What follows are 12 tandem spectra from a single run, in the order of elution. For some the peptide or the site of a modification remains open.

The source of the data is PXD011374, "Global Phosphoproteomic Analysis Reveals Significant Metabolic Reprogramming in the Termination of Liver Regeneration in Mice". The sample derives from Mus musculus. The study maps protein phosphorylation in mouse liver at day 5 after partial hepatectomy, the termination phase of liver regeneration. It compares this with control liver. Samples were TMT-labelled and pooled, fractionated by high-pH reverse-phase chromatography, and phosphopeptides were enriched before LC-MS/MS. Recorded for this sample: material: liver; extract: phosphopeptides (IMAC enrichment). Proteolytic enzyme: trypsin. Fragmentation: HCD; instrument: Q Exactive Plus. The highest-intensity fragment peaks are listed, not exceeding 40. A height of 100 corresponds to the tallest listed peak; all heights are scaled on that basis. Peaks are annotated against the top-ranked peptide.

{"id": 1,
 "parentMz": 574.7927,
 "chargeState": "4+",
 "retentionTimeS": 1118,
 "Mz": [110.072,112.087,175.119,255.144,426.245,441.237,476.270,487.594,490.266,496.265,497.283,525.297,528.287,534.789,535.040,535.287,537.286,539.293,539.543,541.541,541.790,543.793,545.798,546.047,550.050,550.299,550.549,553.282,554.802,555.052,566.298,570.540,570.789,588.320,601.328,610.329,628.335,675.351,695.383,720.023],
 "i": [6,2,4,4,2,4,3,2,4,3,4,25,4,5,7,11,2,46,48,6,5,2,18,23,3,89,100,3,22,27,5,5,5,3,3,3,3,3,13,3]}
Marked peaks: 175.119: y_1, 497.283: y_4, 695.383: y_6, 426.245: y_7++, 525.297: y_9++, 490.266: b_7++, 255.144: y_2-NH3, 610.329: y_11-H3PO4++, 550.299: precursor-H3PO4++++, 570.540: precursor-NH3++++, 110.072: Imm-H, 112.087: Imm-R-NH3, 550.549: precursor-H3PO4++++ M+1, 570.789: precursor-NH3++++ M+1
Interpretation: [TMT6plex]-RSNGPTHTS[Phospho]PTRPTPQPR [80%]; alternatively [TMT6plex]-RSNGPTHT[Phospho]SPTRPTPQPR [5%]
Species: Mus musculus

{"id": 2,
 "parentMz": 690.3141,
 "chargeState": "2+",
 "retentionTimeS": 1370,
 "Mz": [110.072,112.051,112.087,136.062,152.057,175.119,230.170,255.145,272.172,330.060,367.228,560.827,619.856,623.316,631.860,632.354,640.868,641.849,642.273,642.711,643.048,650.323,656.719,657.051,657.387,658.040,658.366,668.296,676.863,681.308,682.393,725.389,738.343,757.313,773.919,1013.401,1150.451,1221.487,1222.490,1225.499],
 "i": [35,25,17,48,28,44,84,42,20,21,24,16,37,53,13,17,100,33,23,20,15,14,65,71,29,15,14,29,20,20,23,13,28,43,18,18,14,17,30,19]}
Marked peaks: 175.119: y_1, 272.172: y_2, 623.316: y_5, 738.343: y_6, 1013.401: y_8, 367.228: b_1, 757.313: b_4, 255.145: y_2-NH3, 681.308: precursor-H2O++, 110.072: Imm-H, 112.087: Imm-R-NH3, 230.170: cleaved tag
Interpretation: [TMT6plex]-HC[Carbamidomethyl]DDSYTPR [99%]
Molecular formula: C54[13C]4H87N16[15N]O20S
Precursor error: -0.1 ppm
Cleavages seen: 5 of 8
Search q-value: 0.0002
Species: Mus musculus
Order not shown by the fragments: C2-D3, S5-T7

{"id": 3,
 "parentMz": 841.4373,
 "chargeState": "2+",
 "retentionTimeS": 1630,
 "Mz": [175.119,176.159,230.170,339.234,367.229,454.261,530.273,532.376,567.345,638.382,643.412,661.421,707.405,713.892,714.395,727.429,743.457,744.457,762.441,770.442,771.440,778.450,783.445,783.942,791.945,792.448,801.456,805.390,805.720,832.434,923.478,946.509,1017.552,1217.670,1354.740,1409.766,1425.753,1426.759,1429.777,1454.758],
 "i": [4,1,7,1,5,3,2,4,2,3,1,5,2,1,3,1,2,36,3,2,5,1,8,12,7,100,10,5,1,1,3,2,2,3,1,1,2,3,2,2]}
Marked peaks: 175.119: y_1, 532.376: y_2, 661.421: y_3, 367.229: b_1, 454.261: b_2, 567.345: b_3, 638.382: b_4, 643.412: y_3-H2O, 946.509: y_6-H3PO4, 1017.552: y_7-H3PO4, 1217.670: y_9-H3PO4, 707.405: b_5-H3PO4, 923.478: b_7-H3PO4, 1409.766: b_9-H3PO4, 339.234: a_1, 792.448: precursor-H3PO4++, 832.434: precursor-H2O++, 230.170: cleaved tag
Interpretation: [TMT6plex]-HSLAS[Phospho]TDEK[TMT6plex]R [85%]; alternatively [TMT6plex]-HSLAST[Phospho]DEK[TMT6plex]R [10%]
Molecular formula: C62[13C]8H119N18[15N]2O25P
Precursor error: -0.1 ppm
Cleavages seen: 7 of 9
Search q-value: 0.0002
Species: Mus musculus
Order not shown by the fragments: S5-D7

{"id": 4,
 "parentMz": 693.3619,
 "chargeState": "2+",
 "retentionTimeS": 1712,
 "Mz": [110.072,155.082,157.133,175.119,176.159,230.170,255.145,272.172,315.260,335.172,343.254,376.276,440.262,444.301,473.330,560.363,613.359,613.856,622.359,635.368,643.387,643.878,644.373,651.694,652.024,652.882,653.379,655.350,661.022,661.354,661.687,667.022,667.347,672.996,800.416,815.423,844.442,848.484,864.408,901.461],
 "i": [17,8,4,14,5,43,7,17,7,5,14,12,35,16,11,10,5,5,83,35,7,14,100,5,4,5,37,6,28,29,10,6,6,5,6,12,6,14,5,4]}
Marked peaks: 175.119: y_1, 272.172: y_2, 440.262: y_4, 343.254: b_1, 444.301: b_2, 255.145: y_2-NH3, 844.442: y_8-H3PO4, 848.484: b_6-H3PO4, 315.260: a_1, 644.373: precursor-H3PO4++, 110.072: Imm-H, 230.170: cleaved tag
Interpretation: [TMT6plex]-ITPHTS[Phospho]PAPR [65%]; alternatively [TMT6plex]-ITPHT[Phospho]SPAPR [35%]
Species: Mus musculus

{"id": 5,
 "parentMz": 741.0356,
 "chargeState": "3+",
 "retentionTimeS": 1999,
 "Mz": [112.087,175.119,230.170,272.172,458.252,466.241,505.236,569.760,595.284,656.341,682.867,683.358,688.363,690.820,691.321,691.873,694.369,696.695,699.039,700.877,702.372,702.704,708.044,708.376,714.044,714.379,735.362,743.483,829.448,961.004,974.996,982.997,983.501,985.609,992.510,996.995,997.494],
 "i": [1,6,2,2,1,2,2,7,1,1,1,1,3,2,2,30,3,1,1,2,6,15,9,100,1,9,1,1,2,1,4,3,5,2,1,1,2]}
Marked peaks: 175.119: y_1, 466.241: y_3, 595.284: y_4, 505.236: y_7++, 569.760: y_8++, 690.820: y_10++, 743.483: b_3-H3PO4, 985.609: b_5-H3PO4, 829.448: b_10-H3PO4++, 974.996: b_12-H3PO4++, 708.376: precursor-H3PO4+++, 735.362: precursor-NH3+++, 112.087: Imm-R-NH3, 230.170: cleaved tag, 691.321: y_10++ M+1
Interpretation: [TMT6plex]-SK[TMT6plex]S[Phospho]IEEREEEYQR [60%]; alternatively [TMT6plex]-S[Phospho]K[TMT6plex]SIEEREEEYQR [40%]

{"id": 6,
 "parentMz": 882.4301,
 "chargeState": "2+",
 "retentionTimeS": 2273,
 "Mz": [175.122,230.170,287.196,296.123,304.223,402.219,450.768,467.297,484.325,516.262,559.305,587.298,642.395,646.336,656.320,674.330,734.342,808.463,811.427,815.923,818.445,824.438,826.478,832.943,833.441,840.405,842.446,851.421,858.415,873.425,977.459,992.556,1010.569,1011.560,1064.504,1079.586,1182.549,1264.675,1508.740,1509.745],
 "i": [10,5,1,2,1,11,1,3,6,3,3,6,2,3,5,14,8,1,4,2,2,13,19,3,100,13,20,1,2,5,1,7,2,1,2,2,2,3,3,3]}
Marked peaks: 484.325: y_4, 642.395: y_6, 826.478: y_8, 287.196: b_1, 402.219: b_2, 516.262: b_3, 587.298: b_4, 674.330: b_5, 467.297: y_4-NH3, 808.463: y_8-H2O, 992.556: y_10-H3PO4, 1079.586: y_11-H3PO4, 1264.675: y_13-H3PO4, 656.320: b_5-H2O, 840.405: b_7-H3PO4, 1182.549: b_11-H3PO4, 559.305: a_4, 646.336: a_5, 833.441: precursor-H3PO4++, 873.425: precursor-H2O++, 230.170: cleaved tag
Interpretation: [TMT6plex]-GDNASPS[Phospho]PSGTPLVR [90%]; alternatively [TMT6plex]-GDNASPSPS[Phospho]GTPLVR [5%]
Molecular formula: C68[13C]4H120N20[15N]O28P
Precursor error: +0.1 ppm
Cleavages seen: 8 of 14
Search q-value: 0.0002
Order not shown by the fragments: P6-S7, P8-S9, G10-T11, P12-R15

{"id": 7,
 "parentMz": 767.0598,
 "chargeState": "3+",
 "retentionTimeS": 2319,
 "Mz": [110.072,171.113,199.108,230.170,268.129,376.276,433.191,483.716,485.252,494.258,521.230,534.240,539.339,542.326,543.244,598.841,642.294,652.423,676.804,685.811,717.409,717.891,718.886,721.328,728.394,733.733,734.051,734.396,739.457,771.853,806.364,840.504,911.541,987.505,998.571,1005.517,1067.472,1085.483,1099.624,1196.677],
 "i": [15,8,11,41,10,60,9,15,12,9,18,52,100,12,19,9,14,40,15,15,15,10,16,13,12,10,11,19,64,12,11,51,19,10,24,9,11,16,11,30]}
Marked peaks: 376.276: y_1, 539.339: y_2, 652.423: y_3, 739.457: y_4, 840.504: y_5, 911.541: y_6, 998.571: y_7, 1099.624: y_8, 1196.677: y_9, 598.841: y_9++, 734.396: b_5, 542.326: b_3-H2O, 1005.517: b_8-H3PO4, 1085.483: b_8-H2O, 543.244: b_8-H2O++, 642.294: b_10-H2O++, 685.811: b_11-H2O++, 721.328: b_12-H2O++, 771.853: b_13-H2O++, 171.113: internal-TP-CO, 199.108: internal-TP, 230.170: cleaved tag
Interpretation: [TMT6plex]-RSSSSS[Phospho]TTPTSATSLYK[TMT6plex] [55%]; alternatively [TMT6plex]-RSSSSSTT[Phospho]PTSATSLYK[TMT6plex] [20%]; alternatively [TMT6plex]-RSSSSST[Phospho]TPTSATSLYK[TMT6plex] [10%]
Species: Mus musculus

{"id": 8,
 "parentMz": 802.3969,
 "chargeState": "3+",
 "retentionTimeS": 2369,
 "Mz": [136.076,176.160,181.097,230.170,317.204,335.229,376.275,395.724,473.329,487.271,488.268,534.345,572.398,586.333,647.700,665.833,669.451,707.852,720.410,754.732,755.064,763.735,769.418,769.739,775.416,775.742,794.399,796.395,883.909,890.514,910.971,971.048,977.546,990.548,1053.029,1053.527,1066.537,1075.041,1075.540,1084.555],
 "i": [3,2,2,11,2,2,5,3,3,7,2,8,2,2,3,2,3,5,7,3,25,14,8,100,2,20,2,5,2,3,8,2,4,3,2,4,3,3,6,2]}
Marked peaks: 376.275: y_1, 534.345: y_3, 720.410: y_5, 890.514: y_7, 977.546: y_8, 910.971: y_15++, 317.204: b_1, 487.271: b_3-H3PO4, 395.724: b_5-H3PO4++, 488.268: b_7-H3PO4++, 665.833: b_10-H3PO4++, 794.399: b_13-H3PO4++, 769.739: precursor-H3PO4+++, 796.395: precursor-H2O+++, 230.170: cleaved tag
Interpretation: [TMT6plex]-STS[Phospho]FRQGPEESGLGEGTK[TMT6plex] [75%]; alternatively [TMT6plex]-ST[Phospho]SFRQGPEESGLGEGTK[TMT6plex] [15%]
Species: Mus musculus

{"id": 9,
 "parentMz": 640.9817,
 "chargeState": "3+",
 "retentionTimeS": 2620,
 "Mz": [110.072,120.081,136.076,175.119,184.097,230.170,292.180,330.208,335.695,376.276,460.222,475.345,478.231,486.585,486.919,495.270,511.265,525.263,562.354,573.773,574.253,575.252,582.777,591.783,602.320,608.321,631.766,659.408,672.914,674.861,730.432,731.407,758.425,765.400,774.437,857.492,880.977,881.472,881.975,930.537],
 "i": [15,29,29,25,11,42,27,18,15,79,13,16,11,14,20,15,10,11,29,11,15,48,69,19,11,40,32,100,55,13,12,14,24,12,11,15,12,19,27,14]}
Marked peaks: 376.276: y_1, 562.354: y_2, 659.408: y_3, 330.208: y_3++, 774.437: y_4, 574.253: b_7++, 631.766: b_8++, 292.180: b_3-H3PO4++, 335.695: b_4-H3PO4++, 525.263: b_7-H3PO4++, 582.777: b_8-H3PO4++, 608.321: precursor-H3PO4+++, 136.076: Imm-Y, 230.170: cleaved tag
Interpretation: [TMT6plex]-RQS[Phospho]SSYEDPWK[TMT6plex] [85%]; alternatively [TMT6plex]-RQSS[Phospho]SYEDPWK[TMT6plex] [10%]
Molecular formula: C76[13C]8H128N19[15N]2O28P
Precursor error: +2.5 ppm
Cleavages seen: 4 of 10
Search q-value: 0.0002
Species: Mus musculus
Order not shown by the fragments: R1-E7

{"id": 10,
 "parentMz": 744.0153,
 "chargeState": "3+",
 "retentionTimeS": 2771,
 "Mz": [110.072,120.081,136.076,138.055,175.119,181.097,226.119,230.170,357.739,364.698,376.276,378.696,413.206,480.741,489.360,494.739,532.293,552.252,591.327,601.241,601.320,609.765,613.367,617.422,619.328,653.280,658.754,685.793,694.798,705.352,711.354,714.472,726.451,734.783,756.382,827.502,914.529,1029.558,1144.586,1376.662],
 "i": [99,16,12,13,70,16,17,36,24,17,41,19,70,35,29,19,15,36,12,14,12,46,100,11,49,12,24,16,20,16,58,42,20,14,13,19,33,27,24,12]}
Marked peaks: 175.119: y_1, 613.367: y_5, 726.451: y_6, 827.502: y_7, 914.529: y_8, 1029.558: y_9, 1144.586: y_10, 532.293: b_3, 619.328: b_4, 756.382: b_5, 378.696: b_5++, 601.241: b_8++, 658.754: b_9++, 1376.662: y_12-H3PO4, 601.320: b_4-H2O, 413.206: b_6-H3PO4++, 494.739: b_7-H3PO4++, 552.252: b_8-H3PO4++, 609.765: b_9-H3PO4++, 653.280: b_10-H3PO4++, 591.327: a_4, 711.354: precursor-H3PO4+++, 110.072: Imm-H, 136.076: Imm-Y, 230.170: cleaved tag
Interpretation: [TMT6plex]-SQSSHS[Phospho]YDDSTLPLIDR [99%]
Molecular formula: C88[13C]4H146N24[15N]O37P
Precursor error: +3.9 ppm
Cleavages seen: 10 of 16
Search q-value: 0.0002
Species: Mus musculus
Order not shown by the fragments: S1-S3, S6-Y7, P13-D16

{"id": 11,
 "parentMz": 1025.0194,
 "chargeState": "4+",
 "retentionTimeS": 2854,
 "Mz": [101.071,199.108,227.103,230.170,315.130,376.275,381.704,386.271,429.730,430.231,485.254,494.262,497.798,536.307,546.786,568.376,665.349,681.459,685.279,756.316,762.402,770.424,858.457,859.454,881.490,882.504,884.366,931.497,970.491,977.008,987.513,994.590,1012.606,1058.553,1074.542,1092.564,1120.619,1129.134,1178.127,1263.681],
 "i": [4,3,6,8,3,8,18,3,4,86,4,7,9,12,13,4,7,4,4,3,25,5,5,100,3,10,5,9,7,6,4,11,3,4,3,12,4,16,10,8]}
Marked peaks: 376.275: y_1, 536.307: y_2, 665.349: y_3, 762.402: y_4, 381.704: y_4++, 859.454: y_5, 430.231: y_5++, 987.513: y_6, 494.262: y_6++, 1058.553: y_7, 386.271: b_1, 1092.564: b_7, 546.786: b_7++, 931.497: b_12++, 1120.619: b_16++, 1178.127: b_17++, 970.491: y_6-NH3, 485.254: y_6-H2O++, 568.376: b_3-H2O, 681.459: b_4-H2O, 994.590: b_7-H3PO4, 497.798: b_7-H3PO4++, 858.457: b_11-NH3++, 882.504: b_12-H3PO4++, 1129.134: b_17-H3PO4++, 199.108: internal-PE-CO, 227.103: internal-PE, 315.130: internal-GGEA, 770.424: internal-PEK[TMT6plex]GE, 101.071: Imm-Q, 230.170: cleaved tag
Interpretation: [TMT6plex]-RLSLT[Phospho]PDPEK[TMT6plex]GEPPALDPESQGGEAQPPEC[Carbamidomethyl]K[TMT6plex] [50%]; alternatively [TMT6plex]-RLS[Phospho]LTPDPEK[TMT6plex]GEPPALDPESQGGEAQPPEC[Carbamidomethyl]K[TMT6plex] [40%]
Species: Mus musculus

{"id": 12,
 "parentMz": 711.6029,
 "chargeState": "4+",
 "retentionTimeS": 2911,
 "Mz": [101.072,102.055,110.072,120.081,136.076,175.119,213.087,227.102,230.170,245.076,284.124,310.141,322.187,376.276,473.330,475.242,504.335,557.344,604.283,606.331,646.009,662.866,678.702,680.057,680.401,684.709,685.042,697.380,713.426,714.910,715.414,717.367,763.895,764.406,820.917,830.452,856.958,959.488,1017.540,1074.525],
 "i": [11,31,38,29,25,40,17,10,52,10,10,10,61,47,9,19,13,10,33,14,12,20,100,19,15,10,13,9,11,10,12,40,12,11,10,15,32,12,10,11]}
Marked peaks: 175.119: y_1, 475.242: y_3, 604.283: y_4, 717.367: y_5, 830.452: y_6, 959.488: y_7, 1074.525: y_8, 606.331: b_6++, 662.866: b_7++, 763.895: b_9++, 820.917: b_10++, 697.380: b_8-H2O++, 714.910: b_9-H3PO4++, 102.055: Imm-E, 110.072: Imm-H, 136.076: Imm-Y, 230.170: cleaved tag, 715.414: b_9-H3PO4++ M+1
Interpretation: [TMT6plex]-K[TMT6plex]NS[Phospho]ITEISDNEDELLEYHR [80%]; alternatively [TMT6plex]-K[TMT6plex]NSIT[Phospho]EISDNEDELLEYHR [20%]
Species: Mus musculus